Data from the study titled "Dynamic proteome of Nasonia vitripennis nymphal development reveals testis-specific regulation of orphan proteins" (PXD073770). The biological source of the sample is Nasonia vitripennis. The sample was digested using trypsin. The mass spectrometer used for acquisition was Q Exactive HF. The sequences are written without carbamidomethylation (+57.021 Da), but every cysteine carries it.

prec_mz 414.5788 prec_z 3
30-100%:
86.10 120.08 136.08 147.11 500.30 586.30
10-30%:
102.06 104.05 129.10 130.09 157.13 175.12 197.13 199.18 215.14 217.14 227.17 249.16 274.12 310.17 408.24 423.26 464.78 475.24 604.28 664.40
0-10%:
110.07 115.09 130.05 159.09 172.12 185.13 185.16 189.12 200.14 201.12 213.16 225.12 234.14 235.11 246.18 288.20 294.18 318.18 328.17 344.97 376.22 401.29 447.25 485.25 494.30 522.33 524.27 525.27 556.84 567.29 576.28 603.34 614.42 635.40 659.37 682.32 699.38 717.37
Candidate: ELALREELIR
Assignment confidence: strong, 90%
Theoretical neutral mass: 1240.7139 Da; Precursor mass error: +0.5 ppm; Explained intensity: 32%; Order not shown by the fragments: none
Fragment annotation: 175.12 (y1+); 288.20 (y2+); 401.29 (y3+); 659.37 (y5+); 408.24 (y6++); 464.78 (y7++); 500.30 (y8++); 556.84 (y9++); 225.12 (b2-H2O+); 102.06 (a1+); 215.14 (a2+); 86.10 (immonium L/I)